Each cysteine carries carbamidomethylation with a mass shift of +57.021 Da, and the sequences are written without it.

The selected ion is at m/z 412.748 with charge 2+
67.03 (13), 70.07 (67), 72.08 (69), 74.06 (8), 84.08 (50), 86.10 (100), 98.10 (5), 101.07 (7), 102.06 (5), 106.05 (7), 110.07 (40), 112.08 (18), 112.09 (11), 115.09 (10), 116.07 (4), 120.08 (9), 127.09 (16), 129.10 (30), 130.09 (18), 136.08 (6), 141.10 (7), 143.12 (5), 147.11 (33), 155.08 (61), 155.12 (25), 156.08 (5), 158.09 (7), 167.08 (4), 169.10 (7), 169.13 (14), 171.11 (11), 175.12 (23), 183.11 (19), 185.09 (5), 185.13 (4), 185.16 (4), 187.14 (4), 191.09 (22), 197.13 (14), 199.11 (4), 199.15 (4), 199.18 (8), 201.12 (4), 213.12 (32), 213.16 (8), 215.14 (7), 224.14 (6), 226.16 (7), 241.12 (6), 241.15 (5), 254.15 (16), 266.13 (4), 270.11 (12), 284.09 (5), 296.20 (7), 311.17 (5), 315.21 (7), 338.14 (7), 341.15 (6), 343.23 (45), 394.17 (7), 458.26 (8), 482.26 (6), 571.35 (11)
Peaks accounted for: y1 147.11 | y3 343.23 | y4 458.26 | y5 571.35 | b2 155.08 | b3 254.15 | b5 482.26 | y1-H2O 129.10 | y1-NH3 130.09 | a2 127.09 | a3 226.16 | internal PV-CO 169.13 | internal VI-CO 185.16 | internal PV 197.13 | internal VI 213.16 | immonium P 70.07 | immonium V 72.08 | immonium K-NH3 84.08 | immonium L/I 86.10
Candidate: [+26.0157]-AGVIDPVK
Match probability: 85%
Theoretical neutral mass: 823.4804 Da
Bond coverage: 5 of 7
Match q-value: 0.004
From protein: Chaperonin GroEL (groL2, A0ABY3Z609)
Protein's organism: Streptomyces rimosus
Neutral mass: 823.481 Da
Order not shown by the fragments: A1-G2, P6-V7

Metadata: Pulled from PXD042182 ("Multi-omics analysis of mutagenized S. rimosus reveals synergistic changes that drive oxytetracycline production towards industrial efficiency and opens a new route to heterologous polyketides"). In terms of species, the sample is from Streptomyces rimosus subsp. rimosus. Cleavage enzyme: trypsin. Spectrometer: Q Exactive HF. Fragment peaks have been charge-reduced to 1+ wherever their charge could be determined.